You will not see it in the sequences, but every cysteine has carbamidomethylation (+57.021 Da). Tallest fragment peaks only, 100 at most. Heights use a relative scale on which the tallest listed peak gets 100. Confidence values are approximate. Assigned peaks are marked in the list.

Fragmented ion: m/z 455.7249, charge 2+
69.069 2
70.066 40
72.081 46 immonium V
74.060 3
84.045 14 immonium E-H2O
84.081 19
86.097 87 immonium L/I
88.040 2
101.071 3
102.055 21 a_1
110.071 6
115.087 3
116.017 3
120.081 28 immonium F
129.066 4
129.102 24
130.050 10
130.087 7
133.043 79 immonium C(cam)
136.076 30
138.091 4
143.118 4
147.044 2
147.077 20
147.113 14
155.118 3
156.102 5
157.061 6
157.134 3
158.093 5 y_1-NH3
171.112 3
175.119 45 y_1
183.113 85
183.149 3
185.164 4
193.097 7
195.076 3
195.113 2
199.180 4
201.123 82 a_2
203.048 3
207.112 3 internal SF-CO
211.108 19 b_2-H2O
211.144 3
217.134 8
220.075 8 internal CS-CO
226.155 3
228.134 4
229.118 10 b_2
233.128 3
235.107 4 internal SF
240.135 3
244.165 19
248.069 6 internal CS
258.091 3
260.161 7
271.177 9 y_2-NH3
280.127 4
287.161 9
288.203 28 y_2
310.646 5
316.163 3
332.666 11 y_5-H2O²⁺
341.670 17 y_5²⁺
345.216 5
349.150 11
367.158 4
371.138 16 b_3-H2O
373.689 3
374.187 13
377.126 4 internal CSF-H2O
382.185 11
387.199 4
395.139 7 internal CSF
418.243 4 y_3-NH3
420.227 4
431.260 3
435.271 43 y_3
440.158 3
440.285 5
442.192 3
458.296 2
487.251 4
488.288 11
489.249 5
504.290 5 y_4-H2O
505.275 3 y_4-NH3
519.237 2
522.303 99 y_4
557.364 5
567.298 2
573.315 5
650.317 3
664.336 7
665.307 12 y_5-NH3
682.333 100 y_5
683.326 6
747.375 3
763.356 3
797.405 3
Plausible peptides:
#1 EVCSFLR - 0.99
Mods: only the fixed ones
Calculated mass: 909.4378 Da
Mass error: -2.8 ppm
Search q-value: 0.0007
Source protein: Glycerol-3-phosphate dehydrogenase [NAD(+)] (SMACR_01427, A0A8S8ZVL7)
Position in protein: 488-494
Observed mass: 909.435 Da

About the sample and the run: Species sampled: Sordaria macrospora. Proteogenomics study refining the genome annotation of the model fungus Sordaria macrospora by combining database searches, six-frame translation and de novo peptide sequencing. Wild-type mycelium was grown in different media (BMM, CM, SWG) and for different times (2 to 7 days) to cover developmental and physiological states, including detection of A-to-I RNA editing events. Conditions of this sample: strain: R19027 (wild type); genotype: wild type; genome: PRJNA391581; material: mycelium; time: 7 days; medium: BMM liquid medium; method: trypsin digestion, pH 8. The protease used was trypsin.